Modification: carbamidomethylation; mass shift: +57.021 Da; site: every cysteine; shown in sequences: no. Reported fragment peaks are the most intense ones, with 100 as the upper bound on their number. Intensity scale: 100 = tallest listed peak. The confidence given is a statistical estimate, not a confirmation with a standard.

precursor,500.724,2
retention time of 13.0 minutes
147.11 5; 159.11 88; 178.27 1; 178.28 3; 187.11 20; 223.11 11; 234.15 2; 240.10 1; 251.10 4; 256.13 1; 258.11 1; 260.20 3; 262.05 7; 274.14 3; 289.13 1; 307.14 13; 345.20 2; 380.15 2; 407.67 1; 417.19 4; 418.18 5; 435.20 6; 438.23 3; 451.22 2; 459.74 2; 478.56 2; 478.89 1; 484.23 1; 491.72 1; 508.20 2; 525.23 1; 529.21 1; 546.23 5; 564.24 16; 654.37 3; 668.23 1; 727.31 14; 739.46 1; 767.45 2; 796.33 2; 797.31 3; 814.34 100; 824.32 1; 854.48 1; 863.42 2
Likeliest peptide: SVSYEQCK, confident
Modifications: only the fixed ones
Theoretical neutral mass: 999.4331 Da
Cleavages seen: 6 of 7
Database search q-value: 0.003
Protein match: M-phase phosphoprotein 9 (MPHOSPH9, Q99550)
Protein positions: 1084-1091
Protein's organism: Homo sapiens
Neutral mass: 999.433 Da
Order taken from the database: S1-V2
Fragment ions: 147.11: y_1 | 159.11: a_2 | 187.11: b_2 | 223.11: internal-SY-CO | 240.10: internal-EQ-H2O | 251.10: internal-SY | 256.13: b_3-H2O | 258.11: internal-EQ | 274.14: b_3 | 289.13: y_2-H2O | 307.14: y_2 | 380.15: internal-SYE | 407.67: y_6++ | 417.19: y_3-H2O | 418.18: y_3-NH3 | 435.20: y_3 | 491.72: parent-H2O++ | 508.20: internal-SYEQ | 546.23: y_4-H2O | 564.24: y_4 | 727.31: y_5 | 796.33: y_6-H2O | 797.31: y_6-NH3 | 814.34: y_6

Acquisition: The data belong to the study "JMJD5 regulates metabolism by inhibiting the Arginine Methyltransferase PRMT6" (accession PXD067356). Organisms in this study: Homo sapiens and Mus musculus. Sample details: genotype: JMJD5 catalytically dead mutant. For digestion, trypsin was used. Instrument: Orbitrap Fusion Lumos; fragmentation: HCD.